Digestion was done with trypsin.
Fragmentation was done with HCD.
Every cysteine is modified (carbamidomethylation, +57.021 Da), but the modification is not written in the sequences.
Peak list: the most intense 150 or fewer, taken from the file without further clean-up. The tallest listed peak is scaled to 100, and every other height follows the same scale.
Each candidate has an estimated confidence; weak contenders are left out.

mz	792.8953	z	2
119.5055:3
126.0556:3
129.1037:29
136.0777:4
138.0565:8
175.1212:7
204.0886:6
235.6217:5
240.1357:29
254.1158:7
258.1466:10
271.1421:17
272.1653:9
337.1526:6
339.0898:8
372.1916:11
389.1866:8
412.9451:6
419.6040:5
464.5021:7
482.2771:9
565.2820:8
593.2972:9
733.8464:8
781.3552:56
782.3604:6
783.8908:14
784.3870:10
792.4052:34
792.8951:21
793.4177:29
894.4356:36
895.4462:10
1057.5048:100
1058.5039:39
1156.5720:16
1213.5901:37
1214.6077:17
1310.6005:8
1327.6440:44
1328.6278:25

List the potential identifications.
- EKNGVYISEENFR 99%

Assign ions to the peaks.
175.1212  y1
565.2820  y4
781.3552  y6
894.4356  y7
1057.5048  y8
1156.5720  y9
1213.5901  y10
1327.6440  y11
258.1466  b2
372.1916  b3
1310.6005  y11-NH3
240.1357  b2-H2O
783.8908  parent-H2O²⁺
792.8951  parent²⁺
271.1421  int. NGV
136.0777  imm. Y
782.3604  y6+i
784.3870  parent-H2O²⁺+i
895.4462  y7+i
1058.5039  y8+i

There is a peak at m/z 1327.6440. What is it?
Peak m/z 1327.6440 -> y11: the last 11 residues (NGVYISEENFR), charge 1+.

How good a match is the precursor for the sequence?
The computed m/z is 792.8863; the error is therefore +11.4 ppm.